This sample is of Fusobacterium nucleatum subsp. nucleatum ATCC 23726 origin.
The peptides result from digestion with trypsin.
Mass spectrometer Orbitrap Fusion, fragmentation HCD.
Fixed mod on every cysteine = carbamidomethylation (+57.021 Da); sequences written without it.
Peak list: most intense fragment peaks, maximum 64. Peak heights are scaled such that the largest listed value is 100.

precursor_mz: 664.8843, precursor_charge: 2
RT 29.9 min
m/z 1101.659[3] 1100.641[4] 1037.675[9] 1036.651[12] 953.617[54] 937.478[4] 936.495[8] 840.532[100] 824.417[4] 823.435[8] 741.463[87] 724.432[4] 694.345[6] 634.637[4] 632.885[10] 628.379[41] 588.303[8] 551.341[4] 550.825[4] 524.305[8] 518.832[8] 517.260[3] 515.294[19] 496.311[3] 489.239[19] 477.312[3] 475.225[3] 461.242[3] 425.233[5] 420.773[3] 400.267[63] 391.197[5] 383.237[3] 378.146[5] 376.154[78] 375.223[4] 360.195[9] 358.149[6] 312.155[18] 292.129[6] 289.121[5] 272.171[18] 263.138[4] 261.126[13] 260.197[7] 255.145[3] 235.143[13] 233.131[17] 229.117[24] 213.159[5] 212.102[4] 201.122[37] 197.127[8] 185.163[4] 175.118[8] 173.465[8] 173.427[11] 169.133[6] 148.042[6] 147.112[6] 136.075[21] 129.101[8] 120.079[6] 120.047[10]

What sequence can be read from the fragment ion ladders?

Precursor m/z = 664.8843, charge = 2+, neutral mass = 1327.754 Da.

Beginning at water plus a proton (19.018), read the y ions from the C-terminus:
y1 175.118: +156.100 = R
y2 272.171: +97.053 = P
y3 400.267: +128.096 = K
y4 515.294: +115.027 = D
y5 628.379: +113.085 = L/I
y6 741.463: +113.084 = L/I
y7 840.532: +99.069 = V
y8 953.617: +113.085 = L/I
y9 1100.641: +147.024 = M(+15.99)
The whole peptide (MH+) lies 228.12 above the last y ion, matching maybe D + L/I, or E + V; order not shown

b ions, from the N-terminus, starting at a proton (1.007):
b2 229.117: +228.110 = maybe D + L/I, or E + V, or M + P; order not shown
b3 376.154: +147.037 = M(+15.99)
b4 489.239: +113.085 = L/I
b5 588.303: +99.064 = V

These singly charged ions give only part of the sequence: [228.110]M(ox)LVLLDKPR. I and L are not distinguished.

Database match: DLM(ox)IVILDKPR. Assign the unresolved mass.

228.110 Da is DL, whose residues add up to 228.111.
Calculated mass 1327.753 Da; observed 1327.754 Da.

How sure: 0.99
Annotation:
840.532 → y7
741.463 → y6
376.154 → b3
400.267 → y3
953.617 → y8
628.379 → y5
201.122 → a2
229.117 → b2
515.294 → y4
489.239 → b4
312.155 → b3-64
272.171 → y2
233.131 → LM(ox)-28 internal
261.126 → LM(ox) internal
1036.651 → y9-64
632.885 → parent-64^2
360.195 → M(ox)IV internal
588.303 → b5
518.832 → y9-64^2
175.118 → y1
524.305 → b5-64
358.149 → b3-18
213.159 → IV internal
550.825 → y9^2
724.432 → y6-17
185.163 → IV-28 internal
1100.641 → y9
477.312 → y8^2
420.773 → y7^2
461.242 → a4
255.145 → y2-17
383.237 → y3-17